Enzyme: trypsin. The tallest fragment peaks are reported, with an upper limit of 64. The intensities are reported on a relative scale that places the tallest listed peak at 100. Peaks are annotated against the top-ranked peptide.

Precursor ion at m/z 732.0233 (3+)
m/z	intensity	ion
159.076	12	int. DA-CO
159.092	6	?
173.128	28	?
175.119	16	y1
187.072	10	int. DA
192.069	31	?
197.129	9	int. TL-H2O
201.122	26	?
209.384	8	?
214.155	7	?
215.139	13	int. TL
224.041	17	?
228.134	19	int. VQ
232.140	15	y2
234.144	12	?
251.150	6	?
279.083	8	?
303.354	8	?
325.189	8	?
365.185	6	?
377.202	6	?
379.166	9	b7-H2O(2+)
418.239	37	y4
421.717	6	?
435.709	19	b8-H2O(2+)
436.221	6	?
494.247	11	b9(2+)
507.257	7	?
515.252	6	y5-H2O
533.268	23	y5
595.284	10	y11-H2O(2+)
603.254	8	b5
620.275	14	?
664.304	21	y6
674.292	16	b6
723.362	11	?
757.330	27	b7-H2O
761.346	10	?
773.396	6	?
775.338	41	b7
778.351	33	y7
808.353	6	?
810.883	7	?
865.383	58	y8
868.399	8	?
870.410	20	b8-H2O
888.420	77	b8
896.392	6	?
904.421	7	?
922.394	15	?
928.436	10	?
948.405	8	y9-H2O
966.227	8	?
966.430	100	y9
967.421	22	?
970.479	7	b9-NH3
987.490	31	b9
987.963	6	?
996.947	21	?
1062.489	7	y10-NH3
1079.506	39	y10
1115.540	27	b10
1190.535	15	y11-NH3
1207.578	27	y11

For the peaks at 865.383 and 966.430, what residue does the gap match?
The spacing of 101.047 matches threonine (T), whose residue mass is 101.048.

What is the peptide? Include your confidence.
KAC[+71.0371]NDATLVQITSNMDSVGR
Probability correct: 99%
Also possible: nothing close

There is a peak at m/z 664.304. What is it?
The ion y6 gives the peak at m/z 664.304; it corresponds to the last 6 residues (MDSVGR), charge 1+.